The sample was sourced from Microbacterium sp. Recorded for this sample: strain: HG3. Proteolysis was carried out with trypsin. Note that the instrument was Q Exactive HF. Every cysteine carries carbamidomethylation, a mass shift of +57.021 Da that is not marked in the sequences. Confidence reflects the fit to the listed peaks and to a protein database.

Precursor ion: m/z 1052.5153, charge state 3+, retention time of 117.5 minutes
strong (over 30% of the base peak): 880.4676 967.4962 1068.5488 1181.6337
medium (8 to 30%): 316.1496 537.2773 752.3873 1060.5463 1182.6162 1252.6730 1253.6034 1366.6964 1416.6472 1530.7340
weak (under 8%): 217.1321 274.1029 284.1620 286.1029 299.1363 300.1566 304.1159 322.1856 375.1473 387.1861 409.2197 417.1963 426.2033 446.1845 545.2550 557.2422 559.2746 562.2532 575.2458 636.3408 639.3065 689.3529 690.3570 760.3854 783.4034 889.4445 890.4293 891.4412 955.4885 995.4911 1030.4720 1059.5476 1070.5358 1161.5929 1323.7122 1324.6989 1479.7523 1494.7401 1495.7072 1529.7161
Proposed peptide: SLDAGMLDEHIAYLTSDAALTSPFVQSFR - 0.99
Formula: C140H215N35O46S
Precursor mass error: -1.3 ppm
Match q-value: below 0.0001
Precursor neutral mass: 3154.524 Da
Residues the ladder does not order: S1-D3, G5-M6, L7-A12, T15-D17, F28-R29
Peak annotations: 274.1029: int(SDA) | 286.1029: int(TSD-H2O) | 300.1566: int(LDA) | 304.1159: int(TSD) | 316.1496: b3 | 322.1856: y2 | 375.1473: int(TSDA) | 387.1861: b4 | 409.2197: y3 | 417.1963: int(LTSD) | 426.2033: b5-H2O | 537.2773: y4 | 557.2422: b6-H2O | 575.2458: b6 | 636.3408: y5 | 783.4034: y6 | 880.4676: y7 | 967.4962: y8 | 1068.5488: y9 | 1181.6337: y10 | 1252.6730: y11 | 1253.6034: b12 | 1323.7122: y12 | 1416.6472: b13 | 1529.7161: b14